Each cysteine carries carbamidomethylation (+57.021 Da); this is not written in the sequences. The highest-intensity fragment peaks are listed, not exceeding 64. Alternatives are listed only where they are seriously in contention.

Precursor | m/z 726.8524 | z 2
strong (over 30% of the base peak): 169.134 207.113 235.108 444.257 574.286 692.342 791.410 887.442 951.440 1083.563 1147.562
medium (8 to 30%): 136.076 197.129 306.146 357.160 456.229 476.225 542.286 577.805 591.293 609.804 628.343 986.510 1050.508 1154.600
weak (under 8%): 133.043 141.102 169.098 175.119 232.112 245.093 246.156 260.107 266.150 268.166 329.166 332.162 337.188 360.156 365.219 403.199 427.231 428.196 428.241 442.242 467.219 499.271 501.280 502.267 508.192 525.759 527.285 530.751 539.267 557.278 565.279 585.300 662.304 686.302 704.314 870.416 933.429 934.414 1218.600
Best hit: AYAPVCVTM(ox)PTAR, 99%
PTMs: oxidation on M9; Chemical formula: C62H101N17O19S2; Calculated monoisotopic mass: 1451.6901 Da; Explained intensity: 96%; Bond coverage: 10 of 12; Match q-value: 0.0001; Source protein: Photosystem II 5 kDa protein, chloroplastic (KIW84_074848, A0A9D4VSA9); Organism: Pisum sativum; Measured neutral mass: 1451.690 Da; Order taken from the database: A1-Y2, P10-T11
Peak identities: Imm-C(cam) at 133.043 | Imm-Y at 136.076 | internal AP-CO at 141.102 | internal AP at 169.098 | internal PV-CO at 169.134 | y1 at 175.119 | internal PV at 197.129 | a2 at 207.113 | internal VC-CO at 232.112 | b2 at 235.108 | y2 at 246.156 | internal VC at 260.107 | internal APV at 268.166 | b3 at 306.146 | internal YAP at 332.162 | internal PVC at 357.160 | b4 at 403.199 | y4-NH3 at 427.231 | internal APVC at 428.196 | y4 at 444.257 | internal PVCV at 456.229 | y8-H2O(2+) at 467.219 | y8(2+) at 476.225 | b5 at 502.267 | internal CVTM(ox) at 508.192 | y9(2+) at 525.759 | y10-CH4SO(2+) at 542.286 | internal PVCVT at 557.278 | y10-H2O(2+) at 565.279 | y10(2+) at 574.286 | y11-CH4SO(2+) at 577.805 | y5 at 591.293 | y11(2+) at 609.804 | y6-CH4SO at 628.343 | b6 at 662.304 | y6 at 692.342 | internal PVCVTM(ox) at 704.314 | y7 at 791.410 | y8-CH4SO at 887.442 | y8-H2O at 933.429 | y8-NH3 at 934.414 | y8 at 951.440 | y9-CH4SO at 986.510 | y9 at 1050.508 | y10-CH4SO at 1083.563 | y10 at 1147.562 | y11-CH4SO at 1154.600 | y11 at 1218.600

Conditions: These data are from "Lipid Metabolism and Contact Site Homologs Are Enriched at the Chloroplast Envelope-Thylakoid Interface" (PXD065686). Sample organism: Lathyrus oleraceus. Conditions of this sample: material: chloroplast membrane fraction; extract: sucrose gradient membrane fraction, in-gel tryptic digest. Proteins were proteolysed with trypsin. The measurements were made on Orbitrap Eclipse.